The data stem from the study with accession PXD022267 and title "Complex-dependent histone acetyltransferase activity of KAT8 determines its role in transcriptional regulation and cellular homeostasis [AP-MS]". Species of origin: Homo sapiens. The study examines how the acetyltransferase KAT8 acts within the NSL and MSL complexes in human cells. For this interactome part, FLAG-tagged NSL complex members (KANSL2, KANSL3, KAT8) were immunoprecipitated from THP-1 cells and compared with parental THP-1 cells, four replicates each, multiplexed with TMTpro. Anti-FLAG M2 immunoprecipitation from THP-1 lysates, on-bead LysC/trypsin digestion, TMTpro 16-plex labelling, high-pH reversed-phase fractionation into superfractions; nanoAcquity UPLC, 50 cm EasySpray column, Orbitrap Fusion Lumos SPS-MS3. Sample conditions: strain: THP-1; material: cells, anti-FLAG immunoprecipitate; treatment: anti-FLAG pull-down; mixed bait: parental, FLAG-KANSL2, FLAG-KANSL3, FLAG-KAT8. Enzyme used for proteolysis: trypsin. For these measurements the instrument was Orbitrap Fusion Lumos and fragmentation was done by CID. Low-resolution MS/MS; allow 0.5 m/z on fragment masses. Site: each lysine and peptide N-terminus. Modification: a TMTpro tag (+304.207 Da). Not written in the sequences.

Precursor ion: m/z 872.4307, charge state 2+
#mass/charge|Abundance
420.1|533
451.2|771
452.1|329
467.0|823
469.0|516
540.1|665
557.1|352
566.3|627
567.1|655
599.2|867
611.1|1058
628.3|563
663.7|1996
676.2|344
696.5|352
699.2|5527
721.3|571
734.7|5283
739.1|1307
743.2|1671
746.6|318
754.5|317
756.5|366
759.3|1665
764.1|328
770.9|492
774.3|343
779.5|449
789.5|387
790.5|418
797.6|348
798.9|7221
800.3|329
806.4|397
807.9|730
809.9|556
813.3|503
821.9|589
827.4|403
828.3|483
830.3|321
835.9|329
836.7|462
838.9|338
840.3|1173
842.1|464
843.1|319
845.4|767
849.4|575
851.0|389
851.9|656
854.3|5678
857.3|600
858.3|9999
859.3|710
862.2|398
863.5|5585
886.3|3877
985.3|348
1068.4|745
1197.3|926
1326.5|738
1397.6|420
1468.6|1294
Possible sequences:
* DHAMVPLEEAAQE (very high)
PTMs: only the fixed ones | Molecular formula: C68[13C]7H119N17[15N]2O26S | Monoisotopic mass: 1742.8470 Da | Error: -0.1 ppm | Share of listed intensity explained: 66% | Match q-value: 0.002 | Measured neutral mass: 1742.847 Da | Termini: one end was not made by the enzyme | Residues whose order the peaks leave open: P6-L7
Fragment assignments:
420.1 b1
557.1 b2
599.2 b8^2
611.1 b3-17
628.3 b3
663.7 b9^2
676.2 y6
699.2 b10^2
734.7 b11^2
759.3 b4
798.9 b12^2
830.3 a5
840.3 b5-18
858.3 b5
859.3 b5 M+1
863.5 prec-18^2
886.3 y8
985.3 y9
1068.4 b7
1197.3 b8
1326.5 b9
1397.6 b10
1468.6 b11